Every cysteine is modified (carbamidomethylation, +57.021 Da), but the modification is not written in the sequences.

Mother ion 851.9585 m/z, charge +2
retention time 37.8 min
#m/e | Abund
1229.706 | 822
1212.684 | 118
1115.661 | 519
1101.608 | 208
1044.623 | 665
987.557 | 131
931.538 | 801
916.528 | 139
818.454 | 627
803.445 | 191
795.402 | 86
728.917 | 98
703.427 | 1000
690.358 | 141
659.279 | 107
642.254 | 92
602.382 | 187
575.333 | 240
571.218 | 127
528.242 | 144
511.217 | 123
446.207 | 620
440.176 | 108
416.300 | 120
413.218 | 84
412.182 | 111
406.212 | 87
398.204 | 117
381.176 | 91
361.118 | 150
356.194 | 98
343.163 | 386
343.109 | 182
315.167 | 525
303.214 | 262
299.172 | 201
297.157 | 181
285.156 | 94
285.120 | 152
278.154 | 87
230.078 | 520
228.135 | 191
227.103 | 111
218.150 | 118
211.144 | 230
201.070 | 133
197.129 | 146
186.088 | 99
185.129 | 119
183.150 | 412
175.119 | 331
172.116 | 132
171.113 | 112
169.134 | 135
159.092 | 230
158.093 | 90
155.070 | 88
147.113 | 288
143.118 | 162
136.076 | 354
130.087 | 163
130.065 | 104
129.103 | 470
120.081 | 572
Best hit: MN[+0.9840]GGINALLDTWIRK, 98%
Modifications: deamidation on N2; Molecular formula: C75H123N21O22S; Monoisotopic mass: 1701.8872 Da; Precursor mass error: +8.9 ppm; Cleavages seen: 12 of 14; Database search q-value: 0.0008
Ion assignments: 129.103 y(1)-H2O, 130.087 y(1)-NH3, 143.118 int GI-CO, 147.113 y(1), 158.093 int NA-CO, 159.092 imm(W), 171.113 int GI, 185.129 int AL, 186.088 int NA, 228.135 int IN, 230.078 int N[+0.9840]GG, 285.156 int GIN, 299.172 int INA, 303.214 y(2), 343.109 b(4)-H2O, 343.163 int N[+0.9840]GGI, 356.194 int GINA, 361.118 b(4), 416.300 y(3), 571.218 b(6)-NH3, 602.382 y(4), 642.254 b(7)-NH3, 659.279 b(7), 703.427 y(5), 728.917 y(13)++, 818.454 y(6), 931.538 y(7), 1044.623 y(8), 1115.661 y(9), 1212.684 y(10)-NH3, 1229.706 y(10)

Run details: Sample source (organism): Nitrospira moscoviensis. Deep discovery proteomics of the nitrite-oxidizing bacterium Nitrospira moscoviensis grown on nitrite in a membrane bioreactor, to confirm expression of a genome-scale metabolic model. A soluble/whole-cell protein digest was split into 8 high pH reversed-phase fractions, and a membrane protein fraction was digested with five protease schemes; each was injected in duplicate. The protease used was trypsin. Acquired on Q Exactive.